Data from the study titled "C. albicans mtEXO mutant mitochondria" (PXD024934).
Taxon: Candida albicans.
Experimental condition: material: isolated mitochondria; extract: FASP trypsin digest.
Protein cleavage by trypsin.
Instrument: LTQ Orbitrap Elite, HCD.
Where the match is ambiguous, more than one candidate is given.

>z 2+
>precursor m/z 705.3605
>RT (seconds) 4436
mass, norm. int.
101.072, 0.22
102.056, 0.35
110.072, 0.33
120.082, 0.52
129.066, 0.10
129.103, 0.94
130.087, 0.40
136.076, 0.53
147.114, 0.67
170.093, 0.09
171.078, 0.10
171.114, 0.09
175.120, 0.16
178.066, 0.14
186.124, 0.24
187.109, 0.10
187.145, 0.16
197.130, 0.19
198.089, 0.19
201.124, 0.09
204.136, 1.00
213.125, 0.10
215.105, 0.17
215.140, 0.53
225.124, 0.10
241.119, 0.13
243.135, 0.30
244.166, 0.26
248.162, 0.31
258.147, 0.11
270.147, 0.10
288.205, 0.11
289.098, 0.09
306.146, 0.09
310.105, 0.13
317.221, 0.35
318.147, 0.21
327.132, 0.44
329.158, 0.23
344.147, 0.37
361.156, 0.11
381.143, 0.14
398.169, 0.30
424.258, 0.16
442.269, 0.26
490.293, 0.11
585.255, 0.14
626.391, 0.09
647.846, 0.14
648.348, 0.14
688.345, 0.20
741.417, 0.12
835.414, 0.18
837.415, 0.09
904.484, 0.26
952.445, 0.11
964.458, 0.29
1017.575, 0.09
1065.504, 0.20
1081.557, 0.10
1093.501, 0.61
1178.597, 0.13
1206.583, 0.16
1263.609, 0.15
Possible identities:
  DGRPVYFEELGK | 0.99
Modified residues: none | Molecular formula: C64H96N16O20 | Matched intensity: 51% | Backbone bonds with an ion: 8 of 11 | Measured neutral mass: 1408.706 Da
Fragment assignments: 204.136 [y2], 129.103 [y1-H2O], 147.114 [y1], 1093.501 [b9], 136.076 [imm(Y)], 120.082 [imm(F)], 130.087 [y1-NH3], 102.056 [imm(E)], 317.221 [y3], 964.458 [b8], 186.124 [y2-H2O], 329.158 [b3], 1065.504 [a9], 688.345 [b6], 835.414 [b7], 1206.583 [b10], 1263.609 [b11], 648.348 [y11^2+ isotope], 647.846 [y11^2+], 1178.597 [a10], 1081.557 [y9], 187.109 [y2-NH3]